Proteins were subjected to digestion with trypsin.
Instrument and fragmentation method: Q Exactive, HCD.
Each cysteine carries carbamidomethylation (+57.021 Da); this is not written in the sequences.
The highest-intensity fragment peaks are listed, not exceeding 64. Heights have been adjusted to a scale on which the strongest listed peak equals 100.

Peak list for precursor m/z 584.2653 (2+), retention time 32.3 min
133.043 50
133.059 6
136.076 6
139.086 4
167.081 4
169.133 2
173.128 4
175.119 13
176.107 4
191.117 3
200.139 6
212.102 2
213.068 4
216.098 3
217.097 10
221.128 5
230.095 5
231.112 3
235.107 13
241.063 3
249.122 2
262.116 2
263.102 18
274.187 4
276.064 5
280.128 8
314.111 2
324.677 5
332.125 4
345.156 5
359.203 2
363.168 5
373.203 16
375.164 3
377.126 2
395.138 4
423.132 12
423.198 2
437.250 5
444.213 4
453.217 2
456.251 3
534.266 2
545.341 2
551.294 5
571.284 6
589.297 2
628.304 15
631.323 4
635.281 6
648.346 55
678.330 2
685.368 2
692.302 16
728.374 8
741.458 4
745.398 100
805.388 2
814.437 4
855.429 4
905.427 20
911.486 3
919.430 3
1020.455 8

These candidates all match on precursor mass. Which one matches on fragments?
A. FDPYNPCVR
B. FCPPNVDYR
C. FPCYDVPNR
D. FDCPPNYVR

Candidate D. Match counts for b and y ions: 6 for A, 3 for B, 2 for C and 13 for D.

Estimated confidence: 0.99
Fragment annotation:
- immonium C(cam), 133.043
- immonium Y, 136.076
- y1, 175.119
- PN internal, 212.102
- a2, 235.107
- b2, 263.102
- y2, 274.187
- DC internal, 276.064
- y5^2, 324.677
- y6^2, 373.203
- PNY internal, 375.164
- a3, 395.138
- b3, 423.132
- y3, 437.250
- y7^2, 453.217
- y4-NH3, 534.266
- y4, 551.294
- PPNYV internal, 571.284
- y5-NH3, 631.323
- y5, 648.346
- y6-NH3, 728.374
- y6, 745.398
- y7, 905.427
- y8, 1020.455